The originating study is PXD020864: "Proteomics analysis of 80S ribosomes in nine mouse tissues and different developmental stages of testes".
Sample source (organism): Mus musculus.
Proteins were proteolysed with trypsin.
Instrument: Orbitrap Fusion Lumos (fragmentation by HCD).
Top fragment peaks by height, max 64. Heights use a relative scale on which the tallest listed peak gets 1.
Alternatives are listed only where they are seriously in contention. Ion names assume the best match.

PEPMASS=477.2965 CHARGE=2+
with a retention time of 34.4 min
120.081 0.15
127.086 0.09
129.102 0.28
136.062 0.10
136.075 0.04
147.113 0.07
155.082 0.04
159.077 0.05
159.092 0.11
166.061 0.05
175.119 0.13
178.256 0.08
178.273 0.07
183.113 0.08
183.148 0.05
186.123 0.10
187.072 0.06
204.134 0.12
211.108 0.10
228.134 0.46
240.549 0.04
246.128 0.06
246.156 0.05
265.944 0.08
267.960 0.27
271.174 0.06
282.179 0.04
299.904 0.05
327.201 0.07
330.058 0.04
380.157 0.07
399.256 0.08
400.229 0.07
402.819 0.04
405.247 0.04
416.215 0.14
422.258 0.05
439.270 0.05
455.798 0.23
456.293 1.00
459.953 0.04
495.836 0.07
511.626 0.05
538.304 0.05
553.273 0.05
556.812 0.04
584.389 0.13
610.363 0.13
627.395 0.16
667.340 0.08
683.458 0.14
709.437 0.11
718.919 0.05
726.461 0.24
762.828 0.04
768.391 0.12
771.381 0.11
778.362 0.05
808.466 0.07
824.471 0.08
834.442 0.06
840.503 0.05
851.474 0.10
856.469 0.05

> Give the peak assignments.
456.293 y4, 228.134 b2, 726.461 y6, 627.395 y5, 610.363 y5-NH3, 175.119 y1, 709.437 y6-NH3, 211.108 b2-NH3, 327.201 b3, 840.503 y7, 439.270 y4-NH3, 246.156 y2, 282.179 PLA internal

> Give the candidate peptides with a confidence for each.
* LNVK(+43.01)PLAR, probability 90%

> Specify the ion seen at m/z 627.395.
The peak at m/z 627.395 is assigned to y5, which represents the last 5 residues (KPLAR), charge 1+.

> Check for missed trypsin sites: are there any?
The peptide contains none.

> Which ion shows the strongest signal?
The peak at m/z 456.293 is assigned to y4, which represents the last 4 residues (PLAR), charge 1+.

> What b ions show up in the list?
b2 and b3.